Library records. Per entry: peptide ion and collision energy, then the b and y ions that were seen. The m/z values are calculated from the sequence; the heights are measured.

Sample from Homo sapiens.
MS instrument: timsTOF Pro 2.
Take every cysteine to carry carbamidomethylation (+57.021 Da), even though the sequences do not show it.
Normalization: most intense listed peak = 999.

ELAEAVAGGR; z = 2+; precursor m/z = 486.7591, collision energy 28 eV
243.134 193 b2
289.162 293 y3
314.171 283 b3
360.199 561 y4
443.214 425 b4
459.267 687 y5
514.251 263 b5
530.305 999 y6
613.319 577 b6
659.347 997 y7
730.384 311 y8

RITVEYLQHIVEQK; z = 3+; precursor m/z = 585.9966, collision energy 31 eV
470.309 456 b4
497.788 999 y8++
503.282 982 y4
570.812 426 b9++
579.319 732 y9++
599.351 727 b5
616.366 585 y5
627.354 50 b10++
676.888 581 b11++
741.409 497 b12++
753.425 150 y6
762.414 439 b6
805.438 619 b13++
875.499 435 b7
1003.557 598 b8
1157.631 280 y9

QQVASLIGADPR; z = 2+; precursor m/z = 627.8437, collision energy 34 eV
257.124 703 b2
272.172 999 y2
356.193 668 b3
458.236 449 y4
515.257 856 y5
627.346 423 b6
628.341 719 y6
740.430 504 b7
741.425 479 y7
828.457 571 y8
868.489 357 b9
899.495 148 y9
983.516 240 b10
998.563 464 y10

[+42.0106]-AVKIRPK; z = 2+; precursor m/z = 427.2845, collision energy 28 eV
341.218 609 b3
400.267 652 y3
454.302 380 b4
513.351 999 y4
641.446 243 y5
707.456 576 b6
740.514 43 y6

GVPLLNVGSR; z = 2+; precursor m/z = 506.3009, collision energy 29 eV
532.284 451 y5
645.368 876 y6
693.429 542 b7
758.452 510 y7
837.483 623 b9
855.505 999 y8

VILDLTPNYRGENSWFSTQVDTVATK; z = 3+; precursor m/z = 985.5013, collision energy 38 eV
319.198 832 y3
418.266 778 y4
441.271 790 b4
554.355 664 b5
634.341 825 y6
655.403 670 b6
691.851 784 y12++
733.409 652 y7
735.367 945 y13++
792.389 550 y14++
861.468 389 y8
953.478 736 b16++
962.515 993 y9
1029.562 275 b9
1047.518 515 b18++
1049.547 508 y10
1150.551 383 y20++
1185.663 305 b10
1196.616 999 y11
1201.075 712 y21++
1315.130 867 y23++
1371.672 700 y24++
1371.727 526 b12

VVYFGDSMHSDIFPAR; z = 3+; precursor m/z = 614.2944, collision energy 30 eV
343.209 451 y3
490.277 504 y4
603.361 354 y5
638.293 572 y11++
666.804 592 y12++
740.338 664 y13++
805.420 587 y7
821.870 999 y14++
871.404 713 y15++
942.479 592 y8

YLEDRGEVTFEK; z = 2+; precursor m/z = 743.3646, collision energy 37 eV
423.224 439 y3
524.271 402 y4
734.347 999 b6
752.383 698 y6
863.389 449 b7
962.458 560 b8
1063.505 613 b9
1209.575 106 y10
1210.574 53 b10

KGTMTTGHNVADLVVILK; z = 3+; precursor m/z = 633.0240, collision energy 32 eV
260.197 457 y2
287.171 424 b3
373.281 417 y3
407.697 653 b8++
464.719 542 b9++
472.349 321 y4
514.253 512 b10++
549.772 579 b11++
571.418 284 y5
607.285 538 b12++
620.307 424 b6
663.827 391 b13++
677.329 258 b7
684.502 793 y6
713.361 999 b14++
762.896 428 b15++
799.529 217 y7
814.388 295 b8
819.438 406 b16++
870.566 288 y8
884.985 487 y17++
928.431 512 b9
969.634 203 y9
1083.677 151 y10

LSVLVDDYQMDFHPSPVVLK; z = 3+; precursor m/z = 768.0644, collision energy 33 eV
413.276 417 b4
512.303 488 y9++
512.344 506 b5
635.337 497 y11++
699.366 600 y12++
780.898 732 y13++
782.361 535 b13++
876.530 113 y8
895.925 938 y15++
945.459 999 y16++
1002.001 774 y17++
1095.051 408 y19++

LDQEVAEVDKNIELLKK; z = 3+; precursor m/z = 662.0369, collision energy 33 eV
275.208 573 y2
357.177 686 b3
372.255 307 y6++
486.219 579 b4
501.376 455 y4
550.837 834 y9++
621.304 839 b11++
630.419 408 y5
656.325 585 b6
664.893 922 y11++
677.846 828 b12++
700.411 668 y12++
742.367 639 b13++
743.503 372 y6
749.946 508 y13++
814.467 633 y14++
878.496 497 y15++
919.499 922 b16++
936.010 999 y16++
1100.667 59 y9
1199.736 343 y10
1241.601 337 b11
1328.778 236 y11
1483.728 603 b13

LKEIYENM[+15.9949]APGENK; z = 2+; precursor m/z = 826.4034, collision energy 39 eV
371.229 591 b3
390.198 999 y3
447.220 422 y4
544.273 577 y5
615.310 886 y6
647.376 366 b5
1005.431 478 y9
1037.497 971 b8
1108.534 464 b9
1168.494 971 y10
1281.578 668 y11

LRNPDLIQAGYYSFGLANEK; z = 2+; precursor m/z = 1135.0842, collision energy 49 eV
390.198 839 y3
596.315 755 b5
631.341 999 y6
822.483 510 b7
865.441 531 y8
1021.579 503 b9
1028.505 852 y9
1319.627 971 y12

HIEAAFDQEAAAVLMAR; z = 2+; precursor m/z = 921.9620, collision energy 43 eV
251.150 761 b2
380.193 261 b3
451.230 453 b4
490.281 621 y4
522.267 999 b5
589.349 448 y5
660.386 467 y6
802.460 360 y8
931.503 121 y9
1041.464 322 b9
1174.589 191 y11
1321.657 345 y12
1392.694 313 y13
1592.774 425 y15
1668.805 266 b16